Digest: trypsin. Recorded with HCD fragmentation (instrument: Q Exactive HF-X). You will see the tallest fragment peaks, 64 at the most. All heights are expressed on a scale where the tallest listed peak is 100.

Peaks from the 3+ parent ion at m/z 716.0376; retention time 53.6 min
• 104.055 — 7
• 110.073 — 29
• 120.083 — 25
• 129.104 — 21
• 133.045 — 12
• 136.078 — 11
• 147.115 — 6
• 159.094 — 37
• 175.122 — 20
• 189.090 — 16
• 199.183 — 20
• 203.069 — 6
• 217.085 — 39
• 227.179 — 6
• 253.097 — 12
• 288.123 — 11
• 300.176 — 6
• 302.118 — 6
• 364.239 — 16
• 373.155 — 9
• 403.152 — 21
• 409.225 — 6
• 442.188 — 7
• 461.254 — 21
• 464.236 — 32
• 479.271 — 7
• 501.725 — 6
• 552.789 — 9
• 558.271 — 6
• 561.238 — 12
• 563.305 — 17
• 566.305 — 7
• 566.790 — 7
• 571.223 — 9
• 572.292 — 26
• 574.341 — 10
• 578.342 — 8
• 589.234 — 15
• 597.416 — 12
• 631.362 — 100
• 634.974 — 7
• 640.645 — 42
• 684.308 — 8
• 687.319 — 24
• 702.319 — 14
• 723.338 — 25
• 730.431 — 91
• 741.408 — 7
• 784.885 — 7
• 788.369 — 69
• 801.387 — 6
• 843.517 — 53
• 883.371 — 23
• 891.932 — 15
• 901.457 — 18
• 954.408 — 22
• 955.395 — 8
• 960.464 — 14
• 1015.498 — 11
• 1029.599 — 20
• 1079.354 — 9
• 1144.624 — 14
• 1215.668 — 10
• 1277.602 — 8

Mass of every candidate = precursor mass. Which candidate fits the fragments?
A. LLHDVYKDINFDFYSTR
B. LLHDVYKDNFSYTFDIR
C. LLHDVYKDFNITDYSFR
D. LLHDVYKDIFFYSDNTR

LLHDVYKDFNITDYSFR, candidate C.

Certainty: very strong
Ions assigned:
110.073: imm(H)
120.083: imm(F)
136.078: imm(Y)
175.122: y1
199.183: a2
227.179: b2
364.239: b3
409.225: y3
461.254: b4-H2O
479.271: b4
566.305: b9^2
572.292: y4
578.342: b5
640.645: y15^3
687.319: y5
741.408: b6
784.885: y12^2
788.369: y6
891.932: y14^2
901.457: y7
960.464: y15^2
1015.498: y8
1277.602: y10
Probable co-eluting peptide: SEADWLVGINATR, charge 2, m/z 716.37; its peaks: b2 217.085, b3 288.123, b4 403.152, y5 574.341, b5 589.234, y6 631.362, b6 702.319, y7 730.431, b7 801.387, y8 843.517, y9 1029.599, y10 1144.624, y11 1215.668